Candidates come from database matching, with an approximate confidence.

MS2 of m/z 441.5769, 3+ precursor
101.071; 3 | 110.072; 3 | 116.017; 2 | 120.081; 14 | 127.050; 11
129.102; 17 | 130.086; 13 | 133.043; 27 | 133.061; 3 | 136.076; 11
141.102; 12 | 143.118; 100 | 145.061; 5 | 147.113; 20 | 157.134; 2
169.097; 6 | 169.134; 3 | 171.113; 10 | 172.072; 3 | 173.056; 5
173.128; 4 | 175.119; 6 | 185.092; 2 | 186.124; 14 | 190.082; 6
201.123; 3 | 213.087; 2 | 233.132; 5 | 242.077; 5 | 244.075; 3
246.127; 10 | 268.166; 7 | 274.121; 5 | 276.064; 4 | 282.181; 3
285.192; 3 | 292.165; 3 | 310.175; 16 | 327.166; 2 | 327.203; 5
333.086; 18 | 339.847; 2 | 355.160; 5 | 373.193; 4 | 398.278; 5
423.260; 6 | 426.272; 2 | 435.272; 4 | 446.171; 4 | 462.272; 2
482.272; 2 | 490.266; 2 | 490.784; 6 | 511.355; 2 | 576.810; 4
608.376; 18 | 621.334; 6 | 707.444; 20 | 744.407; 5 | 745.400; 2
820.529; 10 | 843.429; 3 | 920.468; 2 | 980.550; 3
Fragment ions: 147.113 [y1+ +K], 310.175 [y2+ +Y], 423.260 [y3+ +I], 608.376 [y4+ +K(cam)], 707.444 [y5+ +V], 820.529 [y6+ +L], 980.550 [y7+ +C(cam)], 490.784 [y7++], 576.810 [y9++ +GD], 171.113 [b2+ +GL], 129.102 [y1-H2O+], 130.086 [y1-NH3+], 292.165 [y2-H2O+], 482.272 [y7-NH3++], 143.118 [a2+], 145.061 [GD-CO internal], 173.056 [GD internal], 246.127 [C(cam)L-CO internal], 274.121 [C(cam)L internal], 276.064 [DC(cam) internal], 285.192 [VK(cam) internal], 333.086 [GDC(cam) internal], 373.193 [C(cam)LV internal], 398.278 [LVK(cam) internal], 446.171 [LGDC(cam) internal], 462.272 [K(cam)IY internal], 133.043 [imm C(cam)], 136.076 [imm Y]
ID: GLGDC(cam)LVK(cam)IYK (0.75)

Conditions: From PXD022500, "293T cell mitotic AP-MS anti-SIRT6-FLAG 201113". The material is from Homo sapiens. Experimental condition: strain: HEK293T; material: cells; treatment: paclitaxel (mitotic arrest); time: mitosis; medium: DMEM with 10% fetal bovine serum; extract: anti-FLAG immunoprecipitation, in-gel digest. Proteins were cut into peptides with trypsin. Mass spectrometer Q Exactive HF, fragmentation HCD.